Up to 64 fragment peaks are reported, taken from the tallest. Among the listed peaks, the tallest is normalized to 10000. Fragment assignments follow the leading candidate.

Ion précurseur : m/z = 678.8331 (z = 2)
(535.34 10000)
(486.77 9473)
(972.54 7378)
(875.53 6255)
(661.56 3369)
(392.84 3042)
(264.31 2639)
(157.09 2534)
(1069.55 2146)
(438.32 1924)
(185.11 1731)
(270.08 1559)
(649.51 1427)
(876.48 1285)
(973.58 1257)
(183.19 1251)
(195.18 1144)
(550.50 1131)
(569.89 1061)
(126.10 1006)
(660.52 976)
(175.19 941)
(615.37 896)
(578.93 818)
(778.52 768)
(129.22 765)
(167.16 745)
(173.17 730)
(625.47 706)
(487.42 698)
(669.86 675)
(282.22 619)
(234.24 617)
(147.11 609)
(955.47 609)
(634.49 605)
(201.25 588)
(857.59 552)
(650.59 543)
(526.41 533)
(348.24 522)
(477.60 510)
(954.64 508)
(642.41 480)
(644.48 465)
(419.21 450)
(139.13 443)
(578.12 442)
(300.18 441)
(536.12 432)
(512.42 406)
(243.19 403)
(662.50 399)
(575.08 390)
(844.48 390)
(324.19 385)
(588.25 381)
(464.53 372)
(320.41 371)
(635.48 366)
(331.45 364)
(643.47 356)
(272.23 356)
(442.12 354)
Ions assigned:
* 535.34 = y10^2
* 486.77 = y9^2
* 972.54 = y9
* 875.53 = y8
* 1069.55 = y10
* 438.32 = y8^2
* 270.08 = b3-H2O
* 649.51 = y6
* 876.48 = y8 iso1
* 973.58 = y9 iso1
* 183.19 = b2-H2O
* 569.89 = y11-H2O^2
* 578.93 = y11^2
* 778.52 = y7
* 129.22 = y1-H2O
* 173.17 = a2
* 234.24 = y2
* 147.11 = y1
* 955.47 = y9-NH3
* 201.25 = b2
* 857.59 = y8-H2O
* 650.59 = y6 iso1
* 348.24 = y3
* 954.64 = y9-H2O
* 464.53 = b5-H2O
Best hit: LSSPPPEATENSK (0.99)
Molecular formula: C57H93N15O23 | Cleavages seen: 9 of 12 | Neutral mass: 1355.652 Da

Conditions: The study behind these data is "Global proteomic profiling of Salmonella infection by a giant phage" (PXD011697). Conditions of this sample: organism: Salmonella enterica serovar Typhimurium; material: cells; medium: M9CA medium with glucose. Protease: trypsin. The data come from Orbitrap Fusion Lumos. Fragments were measured at unit resolution, so match them within 0.5 m/z.